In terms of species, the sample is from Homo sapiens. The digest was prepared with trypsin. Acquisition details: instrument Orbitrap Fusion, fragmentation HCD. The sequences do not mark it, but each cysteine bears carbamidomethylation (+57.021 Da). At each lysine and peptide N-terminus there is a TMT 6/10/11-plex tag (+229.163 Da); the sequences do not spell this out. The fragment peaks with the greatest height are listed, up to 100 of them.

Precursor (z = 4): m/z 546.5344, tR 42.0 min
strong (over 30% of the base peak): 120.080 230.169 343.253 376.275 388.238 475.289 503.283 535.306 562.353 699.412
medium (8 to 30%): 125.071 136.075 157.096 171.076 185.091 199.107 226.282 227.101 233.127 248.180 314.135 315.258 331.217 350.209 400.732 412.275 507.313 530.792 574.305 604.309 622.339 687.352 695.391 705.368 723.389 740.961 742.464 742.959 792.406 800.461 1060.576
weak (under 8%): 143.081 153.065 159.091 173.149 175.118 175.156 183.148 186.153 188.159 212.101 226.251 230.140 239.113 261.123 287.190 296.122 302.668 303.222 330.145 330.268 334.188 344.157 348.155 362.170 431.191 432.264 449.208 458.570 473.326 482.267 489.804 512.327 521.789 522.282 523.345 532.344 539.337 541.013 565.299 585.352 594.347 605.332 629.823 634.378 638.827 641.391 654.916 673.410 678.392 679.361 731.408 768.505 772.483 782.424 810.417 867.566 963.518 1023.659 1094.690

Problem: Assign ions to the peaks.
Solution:
* 120.08 = imm. F
* 136.08 = imm. Y
* 157.10 = SP-CO internal
* 159.09 = imm. W
* 185.09 = SP internal
* 199.11 = PE-CO internal
* 227.10 = PE internal
* 230.17 = intact tag
* 233.13 = PY-CO internal
* 239.11 = TH internal
* 261.12 = PY internal
* 296.12 = SPE-H2O internal
* 303.22 = a1
* 314.14 = SPE internal
* 330.15 = SPY-H2O internal
* 331.22 = b1
* 344.16 = PYT-H2O internal
* 348.16 = SPY internal
* 350.21 = y3++
* 362.17 = PYT internal
* 376.28 = y1
* 388.24 = b2
* 400.73 = y4++
* 458.57 = y9+++
* 482.27 = y5++
* 507.31 = a3
* 521.79 = y6-H2O++
* 522.28 = y6-NH3++
* 530.79 = y6++
* 535.31 = b3
* 562.35 = y2
* 565.30 = y7-H2O++
* 574.31 = y7++
* 594.35 = a4
* 622.34 = b4
* 629.82 = y8-H2O++
* 638.83 = y8++
* 687.35 = y9++
* 695.39 = a5
* 699.41 = y3
* 705.37 = b5-H2O
* 723.39 = b5
* 782.42 = a6
* 792.41 = b6-H2O
* 800.46 = y4
* 810.42 = b6
* 963.52 = y5
* 1060.58 = y6

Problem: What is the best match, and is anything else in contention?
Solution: {"TGFSTSPESPYTHWK": "near certain, 99%"}